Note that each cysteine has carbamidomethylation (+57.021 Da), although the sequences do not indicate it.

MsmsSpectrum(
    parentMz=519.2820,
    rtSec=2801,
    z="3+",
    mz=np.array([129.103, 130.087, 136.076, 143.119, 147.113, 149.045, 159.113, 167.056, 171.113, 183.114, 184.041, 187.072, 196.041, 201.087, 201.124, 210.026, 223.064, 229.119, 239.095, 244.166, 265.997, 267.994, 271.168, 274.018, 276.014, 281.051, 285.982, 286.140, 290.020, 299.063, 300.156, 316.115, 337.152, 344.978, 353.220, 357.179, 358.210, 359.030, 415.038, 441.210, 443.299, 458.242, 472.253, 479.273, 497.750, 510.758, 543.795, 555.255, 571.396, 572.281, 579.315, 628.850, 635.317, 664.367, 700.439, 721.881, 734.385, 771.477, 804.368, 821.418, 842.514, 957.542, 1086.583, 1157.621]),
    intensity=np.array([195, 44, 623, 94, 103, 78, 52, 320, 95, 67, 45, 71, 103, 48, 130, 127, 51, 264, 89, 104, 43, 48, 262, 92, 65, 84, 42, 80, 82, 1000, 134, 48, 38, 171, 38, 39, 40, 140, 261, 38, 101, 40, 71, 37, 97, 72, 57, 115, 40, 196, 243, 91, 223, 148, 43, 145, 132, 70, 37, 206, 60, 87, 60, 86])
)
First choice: IDAVAEDAAEKPAKK (confident, 99%)
Monoisotopic mass: 1554.8253 Da
Bonds covered: 12 of 14
Neutral mass: 1554.824 Da
Residues whose order the peaks leave open: P12-K14
Marked peaks: 129.103: y_1-H2O, 130.087: y_1-NH3, 147.113: y_1, 201.124: a_2, 229.119: b_2, 286.140: int(DAV), 300.156: b_3, 316.115: int(AED), 357.179: int(DAVA), 443.299: y_4, 479.273: y_9^2, 543.795: y_10^2, 571.396: y_5, 579.315: y_11^2, 628.850: y_12^2, 664.367: y_13^2, 700.439: y_6, 721.881: y_14^2, 771.477: y_7, 842.514: y_8, 957.542: y_9, 1086.583: y_10, 1157.621: y_11
Looks chimeric with: KASGNNYSVYNNPK, 3+, precursor 519.26. Ions: 244.166: y_2, 358.210: y_3, 472.253: y_4, 572.281: b_6, 635.317: y_5, 734.385: y_6, 821.418: y_7

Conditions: Proteins were digested with trypsin. The experiment used Q Exactive as its mass spectrometer.